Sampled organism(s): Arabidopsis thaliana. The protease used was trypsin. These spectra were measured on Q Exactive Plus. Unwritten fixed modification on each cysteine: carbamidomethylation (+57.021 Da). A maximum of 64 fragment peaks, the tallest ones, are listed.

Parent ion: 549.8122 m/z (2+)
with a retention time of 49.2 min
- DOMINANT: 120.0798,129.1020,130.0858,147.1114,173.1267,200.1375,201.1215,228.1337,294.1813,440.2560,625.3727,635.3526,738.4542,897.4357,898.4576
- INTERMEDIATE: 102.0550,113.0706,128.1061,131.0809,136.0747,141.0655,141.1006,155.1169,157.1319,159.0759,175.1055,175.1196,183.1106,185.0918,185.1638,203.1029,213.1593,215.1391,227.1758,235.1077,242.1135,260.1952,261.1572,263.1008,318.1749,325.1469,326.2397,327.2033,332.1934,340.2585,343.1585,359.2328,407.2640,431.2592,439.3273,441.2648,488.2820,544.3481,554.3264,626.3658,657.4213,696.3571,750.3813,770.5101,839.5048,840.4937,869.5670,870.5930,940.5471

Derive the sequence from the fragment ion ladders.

For the precursor at m/z 549.8122 in charge state 2+, the neutral mass is 1097.610 Da.

y ladder from the C-terminus, baseline water + proton = 19.018:
y1 147.1114: +128.0936 = K
y2 294.1813: +147.0699 = F
y3 407.2640: +113.0827 = L/I
y4 554.3264: +147.0624 = F
y5 625.3727: +71.0463 = A
y6 738.4542: +113.0815 = L/I
y7 839.5048: +101.0506 = T
y8 940.5471: +101.0423 = T
Gap from the last y ion to MH+: 158.07 = a gap (could be A + S, or G + T, in either order)

Partial sequence: {158.07}TTLAFLFK. Any L could be I.

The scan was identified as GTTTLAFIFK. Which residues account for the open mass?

- GT: calculated 158.069, observed 158.07
Whole peptide: calculated 1097.612 Da, measured 1097.610.

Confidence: 0.99
Peak assignments: 147.1114 (y1), 294.1813 (y2), 407.2640 (y3), 554.3264 (y4), 625.3727 (y5), 738.4542 (y6), 839.5048 (y7), 940.5471 (y8), 159.0759 (b2), 129.1020 (y1-18), 130.0858 (y1-17), 141.0655 (b2-18), 242.1135 (b3-18), 343.1585 (b4-18), 131.0809 (a2), 332.1934 (int. LAF), 120.0798 (immonium F)